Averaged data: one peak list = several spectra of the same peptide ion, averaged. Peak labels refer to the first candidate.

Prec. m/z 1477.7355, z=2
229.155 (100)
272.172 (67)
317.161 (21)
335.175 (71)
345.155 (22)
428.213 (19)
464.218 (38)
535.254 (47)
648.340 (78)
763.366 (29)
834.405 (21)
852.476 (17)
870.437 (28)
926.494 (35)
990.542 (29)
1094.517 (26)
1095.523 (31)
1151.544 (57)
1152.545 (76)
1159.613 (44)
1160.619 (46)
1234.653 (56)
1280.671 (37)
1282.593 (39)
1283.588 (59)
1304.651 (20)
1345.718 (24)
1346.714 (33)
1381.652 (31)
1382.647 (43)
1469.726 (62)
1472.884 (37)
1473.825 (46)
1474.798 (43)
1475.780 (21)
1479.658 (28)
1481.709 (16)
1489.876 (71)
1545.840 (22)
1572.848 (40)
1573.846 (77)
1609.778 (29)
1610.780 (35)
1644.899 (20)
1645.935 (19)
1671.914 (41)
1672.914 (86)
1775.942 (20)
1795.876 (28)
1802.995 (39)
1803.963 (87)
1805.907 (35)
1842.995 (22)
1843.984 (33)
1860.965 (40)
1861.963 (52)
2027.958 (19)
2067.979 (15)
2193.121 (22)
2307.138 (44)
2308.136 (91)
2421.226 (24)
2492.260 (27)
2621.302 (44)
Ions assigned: 335.175 y3, 464.218 y4, 535.254 y5, 648.340 y6, 763.366 y7, 834.405 y8, 1094.517 y10, 1151.544 y11, 1282.593 y12, 1381.652 y13, 2308.136 y22, 1160.619 b10, 1346.714 b12, 1573.846 b15, 1672.914 b16, 1803.963 b17, 1860.965 b18, 2307.138 b22, 317.161 y3-18, 1545.840 a15, 1644.899 a16, 1775.942 a17, 1095.523 y10 isotope, 1152.545 y11 isotope, 1283.588 y12 isotope, 1382.647 y13 isotope, 1861.963 b18 isotope
Putative IDs:
1) YAIALN[Deamidated]LERDSVGAVVMGPYADLAEGMK | 0.99
Elemental formula: C130H208N32O42S2
Monoisotopic mass: 2953.4565 Da
Matched intensity: 50%
From protein: ATP synthase subunit alpha (atpA, P0ABB0)
Residues: 60-87
Organism: Escherichia coli
Stretches of unproven order: Y1-N6, L7-D10, S11-V12, G13-V15, P19-Y20, G26-K28

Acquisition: Source organism: Escherichia coli. Fragmented using HCD.